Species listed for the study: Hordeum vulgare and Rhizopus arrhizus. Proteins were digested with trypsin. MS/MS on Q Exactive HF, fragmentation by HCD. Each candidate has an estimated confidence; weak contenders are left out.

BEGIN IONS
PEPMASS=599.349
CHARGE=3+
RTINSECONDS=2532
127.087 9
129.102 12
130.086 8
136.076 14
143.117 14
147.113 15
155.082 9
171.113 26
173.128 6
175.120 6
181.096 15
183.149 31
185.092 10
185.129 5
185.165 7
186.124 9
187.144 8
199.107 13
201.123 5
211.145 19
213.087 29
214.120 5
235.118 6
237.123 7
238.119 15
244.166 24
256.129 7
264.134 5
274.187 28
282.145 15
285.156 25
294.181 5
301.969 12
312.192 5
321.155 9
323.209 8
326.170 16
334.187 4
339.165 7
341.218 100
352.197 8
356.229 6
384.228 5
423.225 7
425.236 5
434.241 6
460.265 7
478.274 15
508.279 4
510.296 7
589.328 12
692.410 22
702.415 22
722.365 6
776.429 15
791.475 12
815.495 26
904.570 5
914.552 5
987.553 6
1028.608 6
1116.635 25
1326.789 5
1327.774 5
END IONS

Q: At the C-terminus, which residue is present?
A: Lysine (K).

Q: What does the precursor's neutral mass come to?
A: The m/z less the proton mass (1.00728), all multiplied by 3, is 1795.025 Da.

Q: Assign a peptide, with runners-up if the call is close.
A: LGPTTPLPDLVTIHPPK
Match probability: 99%

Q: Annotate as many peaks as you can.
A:
- 129.102: y(1)-H2O
- 130.086: y(1)-NH3
- 143.117: a(2)
- 147.113: y(1)
- 171.113: b(2)
- 238.119: internal GPT-H2O
- 244.166: y(2)
- 256.129: internal GPT
- 294.181: internal TPL-H2O
- 312.192: internal TPL
- 323.209: y(3)-H2O
- 326.170: internal LPD
- 334.187: internal TIH-H2O
- 341.218: y(3)
- 352.197: internal TIH
- 423.225: internal PLPD
- 425.236: internal PDLV
- 460.265: y(4)-H2O
- 478.274: y(4)
- 510.296: y(9)^2+
- 692.410: y(6)
- 791.475: y(7)
- 904.570: y(8)
- 987.553: b(10)-H2O
- 1116.635: y(10)
- 1326.789: y(12)

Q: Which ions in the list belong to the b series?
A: b2.